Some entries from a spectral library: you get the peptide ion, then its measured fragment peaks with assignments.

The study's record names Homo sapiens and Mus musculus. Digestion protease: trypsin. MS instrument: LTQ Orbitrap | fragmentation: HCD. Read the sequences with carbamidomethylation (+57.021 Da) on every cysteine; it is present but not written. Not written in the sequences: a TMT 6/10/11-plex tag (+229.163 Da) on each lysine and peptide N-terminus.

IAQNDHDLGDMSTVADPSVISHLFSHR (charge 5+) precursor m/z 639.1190
110.071 11 imm H
167.081 6 internal-PS-H2O
173.128 6 internal-TV-CO
175.119 9 y1+
178.346 3
185.092 9 internal-PS
201.123 3 internal-TV
224.139 4
225.098 4 internal-SH
230.170 4 tag ion
253.093 3 internal-DH
266.150 9 internal-PSV-H2O
282.108 5 internal-DPS-H2O
284.160 9 internal-PSV
300.119 3 internal-DPS
338.182 3 internal-ISH
343.254 4 b1+
353.145 3
376.276 3
381.177 3
390.234 4
398.714 3 y6++
399.211 7 y3+
414.291 3 b2+
440.746 7
442.230 4 y7++
454.743 8 b6++
476.264 4
498.771 4 y8++
503.251 3 b7-H2O++
503.745 4 b7-NH3++
512.256 55 b7++
542.350 3 b3+
546.278 14 y4+
554.801 4
554.941 3
555.275 3
568.798 15 b8++
576.392 4
591.822 5 y10++
597.309 14 b9++
614.314 3
642.402 7
645.817 6 b10-H2O++
654.823 100 b10++
656.393 3 b4+
659.362 13 y5+
697.862 4 y12++
706.345 3
720.342 10 b11++
733.380 5 y13++
754.853 17 b12-H2O++
763.858 4 b12++
771.420 18 b5+
796.371 8
796.421 13 y6+
805.377 6 b13-H2O++
883.453 33 y7+
908.479 4 b6+
996.536 24 y8+
1023.506 3 b7+
1095.604 5 y9+
1182.637 6 y10+
1279.688 4 y11+
Probability: 99%

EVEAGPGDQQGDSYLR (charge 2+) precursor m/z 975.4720
136.075 12 imm Y
155.081 5 internal-GP
156.113 6
158.092 10 y1-NH3+
173.149 6
175.119 57 y1+
178.344 7
178.351 32
186.153 5
188.159 7
223.107 7 internal-SY-CO
230.170 71 tag ion
240.097 7
249.159 6
251.102 9 internal-SY
270.108 16 internal-PGD
271.176 19 y2-NH3+
287.135 5
288.202 8 y2+
327.129 12 internal-GPGD
331.217 45 a1+
359.212 100 b1+
376.276 5
398.166 14 internal-PGDQ
412.146 5
415.193 7
430.286 22 a2+
450.257 5
451.265 9 y3+
455.188 6
458.280 39 b2+
499.177 6
509.199 5
520.287 7 y4-H2O+
526.225 9 internal-PGDQQ
538.297 98 y4+
547.256 7
559.328 24 a3+
587.322 88 b3+
613.320 7
630.365 10 a4+
658.359 39 b4+
684.355 15
697.369 6 b5-H2O+
698.272 7
710.346 8 y6+
715.381 42 b5+
783.424 6
838.402 8 y7+
869.455 8 b7+
948.450 16 y8-H2O+
949.434 19 y8-NH3+
966.461 69 y8+
984.480 31 b8+
1112.536 7 b9+
1235.559 18 y11+
1292.580 19 y12+
1363.617 23 y13+
1412.642 5 b12+
1492.660 11 y14+
1591.727 11 y15+
1791.802 9
1794.817 8
1795.813 10
Probability: 99%

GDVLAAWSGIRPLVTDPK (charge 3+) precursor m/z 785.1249
120.081 4
159.091 8 imm W
178.345 5
178.351 9
183.149 3 internal-PL-CO
186.153 2
188.159 3
198.076 20
211.144 5 internal-PL
230.170 34 tag ion
248.180 3
259.092 5
287.191 2 b1+
311.160 14
315.202 2
316.200 2
318.213 3
319.210 3
330.233 3
376.276 14 y1+
397.219 3
402.218 31 b2+
433.297 14
440.202 14
472.325 3
473.290 3 a3+
473.328 100 y2+
501.287 13 b3+
548.325 10
569.245 10
586.375 4 a4+
611.009 6
614.370 14 b4+
657.414 2 a5+
659.356 3
665.360 3
676.382 7
678.384 6 b11++
682.328 2
685.407 17 b5+
689.402 2 y4+
728.449 2 a6+
756.444 21 b6+
775.451 7
888.535 5
905.031 4
914.528 2
939.524 4
941.024 41 b16++
998.607 5 y7+
1029.555 4 b8+
1086.576 5 b9+
1098.622 5
1125.603 3
1196.640 5
1199.659 2 b10+
1267.677 7
1380.760 5
1479.828 8
1651.895 3
1722.914 4
1723.913 10
1726.924 11
1881.037 3 b16+
Probability: 99%